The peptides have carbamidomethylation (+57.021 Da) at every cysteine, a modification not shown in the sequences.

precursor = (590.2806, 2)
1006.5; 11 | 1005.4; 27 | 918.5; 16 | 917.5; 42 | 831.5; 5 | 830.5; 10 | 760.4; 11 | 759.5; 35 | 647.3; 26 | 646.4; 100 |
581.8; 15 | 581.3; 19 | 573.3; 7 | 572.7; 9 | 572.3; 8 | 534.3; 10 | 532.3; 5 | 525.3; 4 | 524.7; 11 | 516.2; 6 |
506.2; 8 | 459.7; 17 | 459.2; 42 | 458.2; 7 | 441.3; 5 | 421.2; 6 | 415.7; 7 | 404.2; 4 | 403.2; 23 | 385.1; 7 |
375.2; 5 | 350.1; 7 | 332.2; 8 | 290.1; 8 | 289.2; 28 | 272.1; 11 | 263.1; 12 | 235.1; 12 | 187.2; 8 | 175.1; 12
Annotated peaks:
175.1: y1
235.1: a2
263.1: b2
272.1: y2-18
290.1: y2
332.2: b3-18
350.1: b3
403.2: b4-18
415.7: y8^2+
421.2: b4
459.2: y9^2+
506.2: a5
516.2: b5-18
524.7: y10^2+
532.3: y4
534.3: b5
572.3: y5-17
581.3: precursor-18^2+
646.4: y6
647.3: y6 isotope
759.5: y7
760.4: y7 isotope
830.5: y8
831.5: y8 isotope
917.5: y9
918.5: y9 isotope
1005.4: b10
1006.5: b10 isotope
Putative peptide: MMSALGGNKDR
Estimated confidence: confident
Mods: none | Error: -5.9 ppm | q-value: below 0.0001 | Organism: Prymnesium parvum

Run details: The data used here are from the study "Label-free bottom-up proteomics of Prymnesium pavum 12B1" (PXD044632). Source species: Prymnesium parvum. Bottom-up label-free proteomics of the haptophyte alga Prymnesium parvum strain 12B1, aimed at finding tryptic peptides that confirm expression of the putative giant PKZILLA polyketide synthase proteins. One cell pellet was digested and injected three times as technical replicates. The sample: strain: 12B1; material: lyophilized cell pellet; extract: tryptic peptides (urea/SDS lysate). Cleaved with trypsin. Instrument = Orbitrap Fusion; fragmentation = CID. MS2 resolution: low (0.5 m/z tolerance).